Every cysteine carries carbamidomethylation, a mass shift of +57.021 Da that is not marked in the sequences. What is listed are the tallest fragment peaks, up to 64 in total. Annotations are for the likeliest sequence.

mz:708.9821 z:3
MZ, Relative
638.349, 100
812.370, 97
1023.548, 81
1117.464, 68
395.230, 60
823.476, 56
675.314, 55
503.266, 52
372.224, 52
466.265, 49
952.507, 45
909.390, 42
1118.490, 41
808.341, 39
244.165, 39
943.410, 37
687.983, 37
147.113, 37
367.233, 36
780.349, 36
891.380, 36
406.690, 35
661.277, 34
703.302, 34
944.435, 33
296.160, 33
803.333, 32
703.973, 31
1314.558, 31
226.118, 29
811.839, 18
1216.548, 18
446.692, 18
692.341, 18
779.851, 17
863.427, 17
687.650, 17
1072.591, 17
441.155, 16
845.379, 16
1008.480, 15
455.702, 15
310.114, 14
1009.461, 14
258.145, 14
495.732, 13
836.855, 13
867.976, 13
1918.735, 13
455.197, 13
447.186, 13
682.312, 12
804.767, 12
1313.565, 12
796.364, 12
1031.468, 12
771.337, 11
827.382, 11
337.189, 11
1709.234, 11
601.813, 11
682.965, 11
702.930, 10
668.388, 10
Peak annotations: 812.370 y7+; 675.314 y6+; 503.266 y4+; 372.224 y3+; 909.390 b7+; 808.341 b6+; 943.410 y8+; 687.983 precursor-CH4SO+++ M+1; 147.113 y1+; 780.349 a6+; 891.380 b7-H2O+; 406.690 y7++; 661.277 b5+; 703.302 precursor-NH3+++; 803.333 b14-NH3++; 226.118 int PQ; 811.839 b14++; 1216.548 y11+; 687.650 precursor-CH4SO+++; 441.155 int MHGD; 310.114 int HGD; 258.145 y2-NH3+; 495.732 b8-H2O++; 455.197 b7++; 1313.565 b11+
Match: [+43.0058]-M[+15.9949]REANFTVSSMHGDMPQK - high, 99%
Modified residues: carbamylation on the N-terminus and oxidation on M1
Chemical formula: C86H137N27O30S3
Error: +2.7 ppm
Share of listed intensity explained: 44%
Protein match: Eukaryotic initiation factor 4A-III (EIF4A3, P38919)
Species: Homo sapiens
Measured neutral mass: 2123.924 Da
Residues whose order the peaks leave open: M1-N5, V8-S10, G13-D14, P16-Q17

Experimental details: Species: Homo sapiens. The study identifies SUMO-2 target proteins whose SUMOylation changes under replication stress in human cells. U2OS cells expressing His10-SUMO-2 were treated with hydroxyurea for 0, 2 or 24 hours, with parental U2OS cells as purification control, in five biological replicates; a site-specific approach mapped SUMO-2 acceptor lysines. The protein sample was treated with trypsin for digestion. The fragments were produced by HCD.